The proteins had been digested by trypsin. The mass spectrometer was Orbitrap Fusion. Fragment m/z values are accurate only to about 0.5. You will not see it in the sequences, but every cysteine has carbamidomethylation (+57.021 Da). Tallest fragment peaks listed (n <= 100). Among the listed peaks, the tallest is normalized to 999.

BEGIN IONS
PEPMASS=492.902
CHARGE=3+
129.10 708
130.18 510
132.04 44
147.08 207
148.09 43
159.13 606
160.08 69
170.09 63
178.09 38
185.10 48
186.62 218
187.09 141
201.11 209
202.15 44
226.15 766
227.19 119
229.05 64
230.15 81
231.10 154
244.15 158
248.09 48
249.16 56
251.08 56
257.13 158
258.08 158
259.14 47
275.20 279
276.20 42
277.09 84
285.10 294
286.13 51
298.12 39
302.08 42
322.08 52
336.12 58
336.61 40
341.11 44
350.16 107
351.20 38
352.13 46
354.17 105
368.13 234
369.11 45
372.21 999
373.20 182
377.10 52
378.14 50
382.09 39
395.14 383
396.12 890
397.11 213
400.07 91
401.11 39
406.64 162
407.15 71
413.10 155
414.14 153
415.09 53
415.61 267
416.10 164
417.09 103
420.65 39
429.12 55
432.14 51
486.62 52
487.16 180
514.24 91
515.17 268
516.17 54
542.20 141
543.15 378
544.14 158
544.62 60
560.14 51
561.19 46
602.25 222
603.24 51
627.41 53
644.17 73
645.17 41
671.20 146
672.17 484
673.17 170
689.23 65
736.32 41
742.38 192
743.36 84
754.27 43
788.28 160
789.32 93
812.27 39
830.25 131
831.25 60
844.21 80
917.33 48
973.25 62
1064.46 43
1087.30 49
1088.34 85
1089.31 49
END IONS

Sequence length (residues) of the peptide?
11 residues.

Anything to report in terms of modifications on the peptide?
Modifications to report: none.

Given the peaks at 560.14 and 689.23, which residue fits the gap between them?
They sit 129.09 apart, and that matches glutamate (E) (residue mass 129.04).

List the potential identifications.
QFHFEWDDPKK [99%]

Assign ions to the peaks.
129.10 y1-H2O | 147.08 y1 | 159.13 imm. W | 186.62 y3++ | 244.15 y4++ | 248.09 a2 | 257.13 y2-H2O | 275.20 y2 | 354.17 y3-H2O | 372.21 y3 | 373.20 y3 iso1 | 395.14 y6++ or b3-H2O | 396.12 b3-NH3 | 397.11 b3-NH3 iso1 | 413.10 b3 | 542.20 b4-H2O | 543.15 b4-NH3 | 544.14 b4-NH3 iso1 | 560.14 b4 | 602.25 y5 | 603.24 y5 iso1 | 689.23 b5 | 788.28 y6 | 789.32 y6 iso1 | 917.33 y7 | 1064.46 y8 | 1088.34 b8-NH3 | 1089.31 b8-NH3 iso1